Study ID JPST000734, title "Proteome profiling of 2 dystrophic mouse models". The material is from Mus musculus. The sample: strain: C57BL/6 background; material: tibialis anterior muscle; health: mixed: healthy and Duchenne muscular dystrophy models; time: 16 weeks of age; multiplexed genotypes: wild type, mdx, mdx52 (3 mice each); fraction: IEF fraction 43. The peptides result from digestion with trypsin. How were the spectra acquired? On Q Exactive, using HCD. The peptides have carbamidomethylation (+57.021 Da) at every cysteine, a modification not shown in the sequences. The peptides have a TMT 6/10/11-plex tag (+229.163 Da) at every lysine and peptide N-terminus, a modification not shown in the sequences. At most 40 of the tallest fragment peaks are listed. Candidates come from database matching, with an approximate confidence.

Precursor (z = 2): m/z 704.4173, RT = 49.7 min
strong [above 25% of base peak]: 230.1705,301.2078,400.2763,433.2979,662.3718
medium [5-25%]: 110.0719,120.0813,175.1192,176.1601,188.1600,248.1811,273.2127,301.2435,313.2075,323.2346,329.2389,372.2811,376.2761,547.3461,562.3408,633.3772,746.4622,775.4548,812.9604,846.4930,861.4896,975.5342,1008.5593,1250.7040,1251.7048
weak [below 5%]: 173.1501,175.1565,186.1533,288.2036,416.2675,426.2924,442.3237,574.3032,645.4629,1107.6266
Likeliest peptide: AVFDLAEGK (confidence 99%)
Modified residues: only the fixed ones; Formula: C59[13C]8H108N12[15N]2O18; Cleavages seen: 8 of 8; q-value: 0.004; Residues the ladder does not order: none
Matched peaks: 120.0813 (Imm-F), 230.1705 (whole tag), 273.2127 (a1), 301.2078 (b1), 372.2811 (a2), 376.2761 (y1), 400.2763 (b2), 416.2675 (y2-NH3), 433.2979 (y2), 547.3461 (b3), 562.3408 (y3), 633.3772 (y4), 662.3718 (b4), 746.4622 (y5), 775.4548 (b5), 846.4930 (b6), 861.4896 (y6), 975.5342 (b7), 1008.5593 (y7), 1107.6266 (y8)